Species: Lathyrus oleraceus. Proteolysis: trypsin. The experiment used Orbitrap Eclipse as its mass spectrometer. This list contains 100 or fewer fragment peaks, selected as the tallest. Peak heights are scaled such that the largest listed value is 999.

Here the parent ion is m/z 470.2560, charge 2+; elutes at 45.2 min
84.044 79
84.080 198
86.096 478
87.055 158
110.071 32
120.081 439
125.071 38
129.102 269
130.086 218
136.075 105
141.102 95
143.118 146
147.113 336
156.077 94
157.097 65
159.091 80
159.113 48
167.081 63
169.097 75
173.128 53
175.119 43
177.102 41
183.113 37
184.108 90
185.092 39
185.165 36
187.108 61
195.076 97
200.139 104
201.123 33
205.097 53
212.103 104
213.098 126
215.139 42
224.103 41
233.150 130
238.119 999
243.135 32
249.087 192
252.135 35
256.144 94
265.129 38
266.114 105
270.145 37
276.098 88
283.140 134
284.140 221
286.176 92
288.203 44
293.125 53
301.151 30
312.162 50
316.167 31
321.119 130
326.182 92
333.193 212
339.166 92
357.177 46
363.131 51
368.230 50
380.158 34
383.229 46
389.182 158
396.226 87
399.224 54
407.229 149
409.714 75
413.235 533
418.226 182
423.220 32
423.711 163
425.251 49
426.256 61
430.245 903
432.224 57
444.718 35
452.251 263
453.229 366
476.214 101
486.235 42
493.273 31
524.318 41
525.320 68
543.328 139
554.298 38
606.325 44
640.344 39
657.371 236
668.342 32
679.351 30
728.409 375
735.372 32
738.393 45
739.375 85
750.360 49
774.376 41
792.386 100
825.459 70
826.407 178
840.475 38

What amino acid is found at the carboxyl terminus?
Lysine (K)

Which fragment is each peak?
| m/z | ion |
|---|---|
| 147.113 | y(1) +K |
| 333.193 | y(2) +W |
| 430.245 | y(3) +P |
| 543.328 | y(4) +L |
| 657.371 | y(5) +N |
| 728.409 | y(6) +A |
| 825.459 | y(7) +P |
| 413.235 | y(7)++ |
| 212.103 | b(2) +NP |
| 283.140 | b(3) +A |
| 129.102 | y(1)-H2O |
| 130.086 | y(1)-NH3 |
| 316.167 | y(2)-NH3 |
| 525.320 | y(4)-H2O |
| 640.344 | y(5)-NH3 |
| 195.076 | b(2)-NH3 |
| 265.129 | b(3)-H2O |
| 266.114 | b(3)-NH3 |
| 380.158 | b(4)-NH3 |
| 87.055 | a(1) |
| 184.108 | a(2) |
| 396.226 | internal-PANL |
| 493.273 | internal-PANLP |
| 84.080 | immonium K-NH3 |
| 86.096 | immonium L/I |
| 159.091 | immonium W |

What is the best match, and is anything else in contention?
NPANLPWK (firm, 99%)

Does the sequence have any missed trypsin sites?
Zero missed sites.